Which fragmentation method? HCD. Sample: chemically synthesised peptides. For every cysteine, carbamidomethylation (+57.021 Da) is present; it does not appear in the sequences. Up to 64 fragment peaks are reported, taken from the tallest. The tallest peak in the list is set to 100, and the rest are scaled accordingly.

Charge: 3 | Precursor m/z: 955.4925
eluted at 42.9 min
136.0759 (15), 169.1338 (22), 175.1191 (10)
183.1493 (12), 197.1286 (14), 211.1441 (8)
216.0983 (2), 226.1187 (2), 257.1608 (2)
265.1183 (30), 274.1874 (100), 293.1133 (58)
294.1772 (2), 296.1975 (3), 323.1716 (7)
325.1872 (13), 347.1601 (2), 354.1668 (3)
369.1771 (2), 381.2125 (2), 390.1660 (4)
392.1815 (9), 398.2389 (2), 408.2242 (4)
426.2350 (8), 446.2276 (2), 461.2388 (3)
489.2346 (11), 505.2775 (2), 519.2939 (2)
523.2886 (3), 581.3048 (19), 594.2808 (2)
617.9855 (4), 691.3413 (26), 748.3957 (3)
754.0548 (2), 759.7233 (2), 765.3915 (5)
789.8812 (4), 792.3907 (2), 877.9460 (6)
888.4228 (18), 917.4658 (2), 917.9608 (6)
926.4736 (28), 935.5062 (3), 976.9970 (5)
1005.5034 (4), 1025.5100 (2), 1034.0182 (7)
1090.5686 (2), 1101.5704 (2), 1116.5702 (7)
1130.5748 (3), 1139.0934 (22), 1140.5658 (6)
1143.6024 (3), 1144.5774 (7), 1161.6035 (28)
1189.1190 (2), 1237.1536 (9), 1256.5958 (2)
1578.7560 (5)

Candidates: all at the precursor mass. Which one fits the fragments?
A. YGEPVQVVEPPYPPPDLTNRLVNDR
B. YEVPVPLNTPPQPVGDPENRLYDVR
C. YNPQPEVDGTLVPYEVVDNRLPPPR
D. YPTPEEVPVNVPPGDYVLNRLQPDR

Option B.

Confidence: 99%
Fragment ions:
* 136.0759 = Y immonium
* 169.1338 = VP-CO internal
* 175.1191 = y1
* 183.1493 = PL-CO internal
* 197.1286 = VP internal
* 211.1441 = PL internal
* 216.0983 = NT internal
* 226.1187 = PQ internal
* 257.1608 = y2-NH3
* 265.1183 = a2
* 274.1874 = y2
* 293.1133 = b2
* 296.1975 = VPV internal
* 323.1716 = PPQ internal
* 325.1872 = PLN internal
* 369.1771 = PVGD internal
* 392.1815 = b3
* 426.2350 = PLNT internal
* 461.2388 = a4
* 489.2346 = b4
* 519.2939 = PPQPV internal
* 523.2886 = PLNTP internal
* 581.3048 = y9^2+
* 765.3915 = y13^2+
* 877.9460 = y15^2+
* 917.4658 = y16-H2O^2+
* 917.9608 = y16-NH3^2+
* 926.4736 = y16^2+
* 935.5062 = y7
* 976.9970 = y17^2+
* 1025.5100 = y18-NH3^2+
* 1034.0182 = y18^2+
* 1090.5686 = y19^2+
* 1130.5748 = y20-NH3^2+
* 1139.0934 = y20^2+
* 1143.6024 = y9-H2O
* 1144.5774 = y9-NH3
* 1161.6035 = y9
* 1237.1536 = y22^2+